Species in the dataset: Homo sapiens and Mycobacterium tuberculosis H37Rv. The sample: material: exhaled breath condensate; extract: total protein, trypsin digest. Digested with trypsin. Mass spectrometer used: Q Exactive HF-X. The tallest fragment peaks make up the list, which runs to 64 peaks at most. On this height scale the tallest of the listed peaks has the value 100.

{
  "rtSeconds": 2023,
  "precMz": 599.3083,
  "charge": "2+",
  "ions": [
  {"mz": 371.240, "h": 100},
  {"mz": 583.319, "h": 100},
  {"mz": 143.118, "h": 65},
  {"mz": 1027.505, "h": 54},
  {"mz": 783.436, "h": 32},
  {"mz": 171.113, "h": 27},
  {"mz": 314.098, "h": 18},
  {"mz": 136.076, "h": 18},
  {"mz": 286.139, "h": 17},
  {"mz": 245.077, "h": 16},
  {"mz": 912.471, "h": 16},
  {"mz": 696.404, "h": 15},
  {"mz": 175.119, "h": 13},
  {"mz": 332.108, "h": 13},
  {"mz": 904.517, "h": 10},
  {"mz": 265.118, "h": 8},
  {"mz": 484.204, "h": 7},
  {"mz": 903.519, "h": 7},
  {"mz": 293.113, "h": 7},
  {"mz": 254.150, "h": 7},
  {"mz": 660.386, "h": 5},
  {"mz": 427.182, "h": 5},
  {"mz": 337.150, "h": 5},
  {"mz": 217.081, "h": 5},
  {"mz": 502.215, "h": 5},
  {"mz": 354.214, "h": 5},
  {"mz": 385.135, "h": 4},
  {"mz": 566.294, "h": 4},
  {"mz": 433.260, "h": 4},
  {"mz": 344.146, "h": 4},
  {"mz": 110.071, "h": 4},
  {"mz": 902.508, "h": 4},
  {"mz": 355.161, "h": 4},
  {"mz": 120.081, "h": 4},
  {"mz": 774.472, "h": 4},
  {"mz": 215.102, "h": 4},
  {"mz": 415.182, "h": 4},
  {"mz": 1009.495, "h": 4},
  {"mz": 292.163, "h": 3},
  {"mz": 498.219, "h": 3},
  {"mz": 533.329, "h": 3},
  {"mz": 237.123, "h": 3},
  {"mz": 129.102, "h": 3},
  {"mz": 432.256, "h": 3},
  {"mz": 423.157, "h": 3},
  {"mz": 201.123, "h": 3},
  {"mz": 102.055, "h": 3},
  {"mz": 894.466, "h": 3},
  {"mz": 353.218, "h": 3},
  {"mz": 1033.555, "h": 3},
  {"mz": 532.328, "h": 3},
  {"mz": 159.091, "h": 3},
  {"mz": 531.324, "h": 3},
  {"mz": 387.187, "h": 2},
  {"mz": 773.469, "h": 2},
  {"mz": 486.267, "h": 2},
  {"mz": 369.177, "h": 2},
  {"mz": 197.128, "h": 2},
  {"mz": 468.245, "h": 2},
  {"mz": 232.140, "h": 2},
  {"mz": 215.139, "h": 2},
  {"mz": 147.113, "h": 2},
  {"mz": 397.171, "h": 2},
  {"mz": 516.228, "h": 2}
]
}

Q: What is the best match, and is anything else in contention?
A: AVDESIPDPVR, 0.99

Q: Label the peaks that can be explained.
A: 102.06: imm E | 143.12: a2 | 171.11: b2 | 175.12: y1 | 197.13: int. PV | 201.12: int. SI | 215.10: int. VD | 217.08: int. ES | 245.08: int. DE | 286.14: b3 | 292.16: y5²⁺ | 314.10: int. DES-H2O | 332.11: int. DES | 344.15: int. VDE | 354.21: y3-NH3 | 371.24: y3 | 387.19: a4 | 397.17: b4-H2O | 415.18: b4 | 484.20: b5-H2O | 486.27: y4 | 502.22: b5 | 566.29: y5-NH3 | 583.32: y5 | 696.40: y6 | 783.44: y7 | 894.47: y8-H2O | 912.47: y8 | 1009.50: y9-H2O | 1027.51: y9

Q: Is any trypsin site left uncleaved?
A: None were missed.

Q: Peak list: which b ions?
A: b2, b3, b4 and b5.

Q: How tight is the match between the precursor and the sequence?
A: The m/z should be 599.3091 in theory, so the error is -1.4 ppm.